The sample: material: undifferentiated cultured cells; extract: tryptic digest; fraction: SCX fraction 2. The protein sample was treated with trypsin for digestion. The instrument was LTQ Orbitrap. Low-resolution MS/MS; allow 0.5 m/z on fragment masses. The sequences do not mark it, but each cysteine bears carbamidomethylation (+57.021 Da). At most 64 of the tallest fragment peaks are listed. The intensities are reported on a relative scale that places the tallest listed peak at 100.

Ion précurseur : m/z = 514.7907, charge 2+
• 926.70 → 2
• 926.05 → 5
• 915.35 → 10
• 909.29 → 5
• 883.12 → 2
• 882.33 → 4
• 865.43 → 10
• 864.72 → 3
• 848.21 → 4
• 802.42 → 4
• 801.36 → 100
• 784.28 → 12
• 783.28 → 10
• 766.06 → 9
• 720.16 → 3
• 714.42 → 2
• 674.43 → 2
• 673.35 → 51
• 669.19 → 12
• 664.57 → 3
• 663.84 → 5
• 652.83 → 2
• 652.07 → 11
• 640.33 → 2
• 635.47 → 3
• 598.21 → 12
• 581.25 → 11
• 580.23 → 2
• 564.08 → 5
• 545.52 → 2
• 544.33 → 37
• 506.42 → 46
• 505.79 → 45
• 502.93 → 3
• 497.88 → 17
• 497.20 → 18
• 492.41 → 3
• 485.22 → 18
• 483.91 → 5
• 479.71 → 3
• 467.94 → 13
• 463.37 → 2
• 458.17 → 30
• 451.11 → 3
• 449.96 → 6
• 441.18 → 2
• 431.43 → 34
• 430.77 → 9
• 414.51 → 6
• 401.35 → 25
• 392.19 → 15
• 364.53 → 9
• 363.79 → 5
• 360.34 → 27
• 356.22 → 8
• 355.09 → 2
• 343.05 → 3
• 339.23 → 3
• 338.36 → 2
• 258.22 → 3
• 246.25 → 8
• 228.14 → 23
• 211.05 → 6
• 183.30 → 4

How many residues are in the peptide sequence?
Its length is 9 residues.

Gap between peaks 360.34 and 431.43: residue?
The interval measures 71.09 and matches alanine (A), residue mass 71.04.

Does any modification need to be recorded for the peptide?
No modifications to list.

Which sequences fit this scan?
LNQELANVK
Probability correct: 99%
Could also be: none in contention

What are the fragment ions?
801.36 y7, 673.35 y6, 505.79 p-18(2+), 544.33 y5, 431.43 y4, 458.17 y8(2+), 360.34 y3, 401.35 y7(2+), 228.14 b2 or y2-18, 485.22 b4, 669.19 b6, 598.21 b5, 784.28 y7-17, 581.25 b5-17, 915.35 y8, 783.28 b7, 865.43 b8-17, 246.25 y2, 356.22 b3, 211.05 b2-17, 802.42 y7 iso1, 882.33 b8, 343.05 y3-17, 339.23 b3-17, 545.52 y5 iso1, 674.43 y6 iso1, 580.23 b5-18